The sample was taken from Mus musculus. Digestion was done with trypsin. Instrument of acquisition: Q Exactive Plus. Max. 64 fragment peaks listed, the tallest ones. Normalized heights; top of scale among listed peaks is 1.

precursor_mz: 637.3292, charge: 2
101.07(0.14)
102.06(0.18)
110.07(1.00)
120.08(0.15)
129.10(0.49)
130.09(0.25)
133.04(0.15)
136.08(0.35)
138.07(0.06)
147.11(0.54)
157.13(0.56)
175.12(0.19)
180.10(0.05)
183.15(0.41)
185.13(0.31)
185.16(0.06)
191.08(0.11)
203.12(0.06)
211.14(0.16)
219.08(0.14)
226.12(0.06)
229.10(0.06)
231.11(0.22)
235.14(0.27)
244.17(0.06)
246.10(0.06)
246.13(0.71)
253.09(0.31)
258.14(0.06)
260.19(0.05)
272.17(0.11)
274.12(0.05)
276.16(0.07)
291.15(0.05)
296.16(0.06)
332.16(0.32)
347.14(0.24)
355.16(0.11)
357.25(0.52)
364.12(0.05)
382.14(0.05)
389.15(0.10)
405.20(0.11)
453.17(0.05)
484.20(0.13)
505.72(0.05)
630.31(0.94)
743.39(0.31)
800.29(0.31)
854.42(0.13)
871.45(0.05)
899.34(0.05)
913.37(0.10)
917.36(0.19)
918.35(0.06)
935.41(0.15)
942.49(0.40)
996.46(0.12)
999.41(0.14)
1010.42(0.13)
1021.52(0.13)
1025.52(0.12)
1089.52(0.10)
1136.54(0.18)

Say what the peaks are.
147.11 [y1] | 276.16 [y2] | 405.20 [y3] | 630.31 [y5] | 743.39 [y6] | 871.45 [y7] | 942.49 [y8] | 1089.52 [y9] | 185.13 [b2] | 332.16 [b3] | 129.10 [y1-H2O] | 130.09 [y1-NH3] | 258.14 [y2-H2O] | 854.42 [y7-NH3] | 1025.52 [y9-CH4SO] | 157.13 [a2] | 347.14 [internal M[Oxidation]AQ] | 355.16 [internal PQE] | 484.20 [internal PQEE] | 101.07 [Imm-Q] | 102.06 [Imm-E]

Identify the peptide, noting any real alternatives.
1) AIM[Oxidation]AQLPQEEK 99%

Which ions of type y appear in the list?
y1, y2, y3, y5, y6, y7, y8 and y9.

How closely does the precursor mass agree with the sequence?
The theoretical value, m/z 637.3265, yields a relative error of +4.3 ppm.

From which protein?
Catenin alpha-2 (Ctnna2, Q61301), residues 670 to 680.